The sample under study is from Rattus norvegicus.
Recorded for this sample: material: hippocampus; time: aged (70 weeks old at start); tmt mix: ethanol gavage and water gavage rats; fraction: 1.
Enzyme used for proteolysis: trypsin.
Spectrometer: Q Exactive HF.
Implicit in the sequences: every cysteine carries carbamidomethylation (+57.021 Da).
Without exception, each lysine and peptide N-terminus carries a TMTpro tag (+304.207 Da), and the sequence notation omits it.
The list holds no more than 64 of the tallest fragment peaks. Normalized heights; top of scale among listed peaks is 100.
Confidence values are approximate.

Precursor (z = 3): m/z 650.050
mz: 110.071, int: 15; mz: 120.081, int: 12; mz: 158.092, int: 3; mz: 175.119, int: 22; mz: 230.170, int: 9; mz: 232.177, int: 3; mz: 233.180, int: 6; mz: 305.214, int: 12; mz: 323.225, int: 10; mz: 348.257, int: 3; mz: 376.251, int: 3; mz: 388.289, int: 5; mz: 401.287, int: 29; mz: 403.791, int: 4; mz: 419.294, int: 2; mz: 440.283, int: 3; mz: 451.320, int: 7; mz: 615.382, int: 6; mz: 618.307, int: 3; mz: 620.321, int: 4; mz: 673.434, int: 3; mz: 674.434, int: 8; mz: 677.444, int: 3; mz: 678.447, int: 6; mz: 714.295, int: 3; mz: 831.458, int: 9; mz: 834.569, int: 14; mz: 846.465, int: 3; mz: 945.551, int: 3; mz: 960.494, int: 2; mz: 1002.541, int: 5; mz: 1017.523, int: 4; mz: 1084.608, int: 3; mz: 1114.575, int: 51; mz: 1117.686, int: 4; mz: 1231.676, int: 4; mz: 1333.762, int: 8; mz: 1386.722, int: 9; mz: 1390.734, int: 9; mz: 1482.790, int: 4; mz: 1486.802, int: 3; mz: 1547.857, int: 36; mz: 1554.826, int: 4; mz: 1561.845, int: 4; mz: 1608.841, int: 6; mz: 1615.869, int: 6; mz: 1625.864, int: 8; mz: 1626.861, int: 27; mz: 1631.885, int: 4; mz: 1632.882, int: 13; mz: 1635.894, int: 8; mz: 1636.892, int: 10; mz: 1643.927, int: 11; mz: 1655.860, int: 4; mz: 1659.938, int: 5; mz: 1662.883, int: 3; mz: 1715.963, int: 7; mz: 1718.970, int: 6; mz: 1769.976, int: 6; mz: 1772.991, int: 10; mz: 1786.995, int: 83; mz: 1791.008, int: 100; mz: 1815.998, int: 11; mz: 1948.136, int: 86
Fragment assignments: 158.092 y1-NH3; 175.119 y1; 305.214 intact tag; 401.287 y3; 615.382 y5; 831.458 y7; 834.569 b2; 960.494 y8; 1017.523 y9; 1114.575 y10; 1117.686 b5; 1333.762 b7; 1547.857 b9; 1643.927 b10-NH3; 1948.136 p
Sequence: PKPGESEVDLLR
How sure: 0.99
Modified residues: only the fixed ones; Chemical formula: C74[13C]14H148N18[15N]4O26; Calculated monoisotopic mass: 1947.1286 Da; Explained intensity: 38%; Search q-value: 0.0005; Source protein: RNA polymerase II-associated protein 1 (Rpap1, Q3T1I9)